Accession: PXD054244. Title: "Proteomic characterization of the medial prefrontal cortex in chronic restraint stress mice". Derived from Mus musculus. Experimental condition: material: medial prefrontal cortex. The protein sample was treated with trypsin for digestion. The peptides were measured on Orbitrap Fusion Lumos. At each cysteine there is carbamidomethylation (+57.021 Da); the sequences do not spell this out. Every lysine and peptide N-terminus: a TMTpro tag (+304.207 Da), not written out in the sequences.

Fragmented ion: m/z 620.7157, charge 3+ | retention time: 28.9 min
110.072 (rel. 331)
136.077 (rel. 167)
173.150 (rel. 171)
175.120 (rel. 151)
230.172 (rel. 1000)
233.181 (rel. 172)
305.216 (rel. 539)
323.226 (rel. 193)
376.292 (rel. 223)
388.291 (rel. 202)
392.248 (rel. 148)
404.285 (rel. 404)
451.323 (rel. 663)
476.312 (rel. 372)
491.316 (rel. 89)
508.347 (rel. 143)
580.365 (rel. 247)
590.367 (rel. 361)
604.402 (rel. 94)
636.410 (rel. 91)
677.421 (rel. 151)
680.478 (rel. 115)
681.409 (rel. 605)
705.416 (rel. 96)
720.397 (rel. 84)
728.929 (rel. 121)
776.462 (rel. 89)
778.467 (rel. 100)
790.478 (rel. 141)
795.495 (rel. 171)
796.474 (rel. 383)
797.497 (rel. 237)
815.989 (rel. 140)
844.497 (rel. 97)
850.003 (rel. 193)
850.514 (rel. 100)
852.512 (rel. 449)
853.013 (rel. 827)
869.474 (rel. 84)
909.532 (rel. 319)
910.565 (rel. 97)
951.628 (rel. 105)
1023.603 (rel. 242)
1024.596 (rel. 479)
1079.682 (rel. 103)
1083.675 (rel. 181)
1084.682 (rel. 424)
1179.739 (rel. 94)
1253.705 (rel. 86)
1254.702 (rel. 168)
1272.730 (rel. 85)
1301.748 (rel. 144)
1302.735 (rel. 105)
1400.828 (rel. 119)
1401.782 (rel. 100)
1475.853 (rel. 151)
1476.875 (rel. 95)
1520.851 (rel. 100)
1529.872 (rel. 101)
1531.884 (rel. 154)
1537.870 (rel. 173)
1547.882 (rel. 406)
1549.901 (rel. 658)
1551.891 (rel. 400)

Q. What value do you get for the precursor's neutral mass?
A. Take the m/z, subtract 1.00728, multiply what remains by 3, and you get 1859.125 Da.

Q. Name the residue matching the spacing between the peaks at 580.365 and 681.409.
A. Difference 101.044, in line with threonine (T) (residue mass 101.048).

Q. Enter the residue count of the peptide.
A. Residues: 8.

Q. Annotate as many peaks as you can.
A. 451.323 [y_1 +K], 580.365 [y_2 +E], 681.409 [y_3 +T], 909.532 [y_5 +LD], 728.929 [y_7++ +KD], 404.285 [b_1 +V], 951.628 [b_3 +KD], 476.312 [b_3++], 1179.739 [b_5 +LD], 590.367 [b_5++], 705.416 [b_7++ +TE], 376.292 [a_1], 305.216 [whole tag]

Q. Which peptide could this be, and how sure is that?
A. VKDLDTEK [99%]

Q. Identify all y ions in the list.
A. y1, y2, y3, y5 and y7.

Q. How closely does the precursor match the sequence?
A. Compared with the calculated m/z (620.7135), the error amounts to +3.6 ppm.

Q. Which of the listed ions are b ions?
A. b1, b3, b5 and b7.

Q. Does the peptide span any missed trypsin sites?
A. 1 missed, following K2.